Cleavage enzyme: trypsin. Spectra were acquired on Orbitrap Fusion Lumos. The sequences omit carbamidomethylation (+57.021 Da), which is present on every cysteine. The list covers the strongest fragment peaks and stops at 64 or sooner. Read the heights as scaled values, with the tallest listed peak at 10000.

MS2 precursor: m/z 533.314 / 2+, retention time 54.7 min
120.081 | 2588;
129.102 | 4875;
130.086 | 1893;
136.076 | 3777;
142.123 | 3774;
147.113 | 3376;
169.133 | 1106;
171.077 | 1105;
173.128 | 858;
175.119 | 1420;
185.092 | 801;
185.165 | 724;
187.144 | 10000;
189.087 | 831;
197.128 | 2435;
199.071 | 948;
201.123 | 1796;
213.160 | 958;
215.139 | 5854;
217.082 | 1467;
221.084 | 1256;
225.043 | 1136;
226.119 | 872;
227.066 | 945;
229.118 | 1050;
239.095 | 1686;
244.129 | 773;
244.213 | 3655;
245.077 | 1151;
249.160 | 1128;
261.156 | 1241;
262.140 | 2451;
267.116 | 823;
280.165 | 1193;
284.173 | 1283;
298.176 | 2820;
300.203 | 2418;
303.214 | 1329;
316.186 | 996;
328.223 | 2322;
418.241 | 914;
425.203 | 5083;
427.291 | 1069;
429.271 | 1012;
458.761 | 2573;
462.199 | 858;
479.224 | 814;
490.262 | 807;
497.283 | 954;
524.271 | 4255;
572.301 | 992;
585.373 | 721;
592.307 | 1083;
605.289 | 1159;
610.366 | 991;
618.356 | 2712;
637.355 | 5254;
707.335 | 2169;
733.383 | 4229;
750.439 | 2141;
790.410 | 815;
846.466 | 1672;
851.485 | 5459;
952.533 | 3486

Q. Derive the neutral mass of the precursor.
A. 1064.613 Da, from (m/z − 1.00728) × 2.

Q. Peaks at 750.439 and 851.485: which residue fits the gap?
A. The spacing comes out at 101.046. That corresponds to threonine (T), residue mass 101.048.

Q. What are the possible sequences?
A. ITTIIVYDK
Certainty: 99%

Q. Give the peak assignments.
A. [(129.10, "y1-H2O"), (130.09, "y1-NH3"), (136.08, "Imm-Y"), (147.11, "y1"), (185.17, "int IV-CO"), (187.14, "a2"), (197.13, "b2-H2O"), (213.16, "int IV"), (215.14, "b2"), (244.13, "y2-H2O"), (262.14, "y2"), (298.18, "b3-H2O"), (316.19, "b3"), (328.22, "int TII"), (425.20, "y3"), (427.29, "int TIIV"), (429.27, "b4"), (524.27, "y4"), (637.36, "y5"), (750.44, "y6"), (851.49, "y7"), (952.53, "y8")]

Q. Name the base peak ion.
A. The peak at m/z 187.144 belongs to a2, i.e. the first 2 residues (IT), charge 1+, minus CO.